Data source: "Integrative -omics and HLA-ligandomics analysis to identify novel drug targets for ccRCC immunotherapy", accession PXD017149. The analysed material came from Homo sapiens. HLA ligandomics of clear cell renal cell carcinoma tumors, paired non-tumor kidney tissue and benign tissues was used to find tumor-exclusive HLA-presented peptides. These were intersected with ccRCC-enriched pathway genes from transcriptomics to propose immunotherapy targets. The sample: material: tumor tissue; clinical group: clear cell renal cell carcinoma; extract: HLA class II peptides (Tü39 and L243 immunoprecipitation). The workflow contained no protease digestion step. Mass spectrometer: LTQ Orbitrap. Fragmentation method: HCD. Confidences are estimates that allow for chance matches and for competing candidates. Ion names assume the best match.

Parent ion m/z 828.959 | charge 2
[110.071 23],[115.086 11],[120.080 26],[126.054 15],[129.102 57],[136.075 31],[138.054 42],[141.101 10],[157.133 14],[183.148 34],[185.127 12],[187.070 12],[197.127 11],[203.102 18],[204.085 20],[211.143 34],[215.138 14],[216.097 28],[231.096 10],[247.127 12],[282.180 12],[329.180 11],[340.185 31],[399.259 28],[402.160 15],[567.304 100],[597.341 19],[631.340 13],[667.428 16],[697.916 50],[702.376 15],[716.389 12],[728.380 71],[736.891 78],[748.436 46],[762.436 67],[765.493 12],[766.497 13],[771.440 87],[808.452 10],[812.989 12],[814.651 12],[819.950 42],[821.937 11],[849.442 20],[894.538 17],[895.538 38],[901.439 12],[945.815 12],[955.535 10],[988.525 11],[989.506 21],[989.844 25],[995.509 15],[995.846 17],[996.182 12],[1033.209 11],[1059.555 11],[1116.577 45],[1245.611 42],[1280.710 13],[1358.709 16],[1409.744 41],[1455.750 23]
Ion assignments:
120.080  imm F
157.133  a2
183.148  int(PL-CO)
185.127  b2
187.070  int(EG)
211.143  int(PL)
282.180  b3
340.185  int(PLE)
402.160  y3-NH3
567.304  y10++
631.340  y5
697.916  b13++
702.376  y6
728.380  y13-NH3++
736.891  y13++
762.436  b14++
808.452  b8
819.950  parent-H2O++
849.442  y7
955.535  b9
988.525  y8-NH3
1059.555  y9-NH3
1116.577  y10-NH3
1245.611  y11-NH3
1358.709  y12-NH3
1455.750  y13-NH3
What it could be:
1. LAPLEGARFALVRED, probability 99%
PTMs: none | Molecular formula: C74H121N21O22 | Theoretical neutral mass: 1655.8995 Da | Explained intensity: 50% | Backbone bonds with an ion: 8 of 14 | From protein: Alpha-1B-glycoprotein (A1BG, P04217) | Residues: 326-340 | Species: Homo sapiens | Order not fixed by the main ion series: L1-A2, L4-E5, G6-R8, L11-R13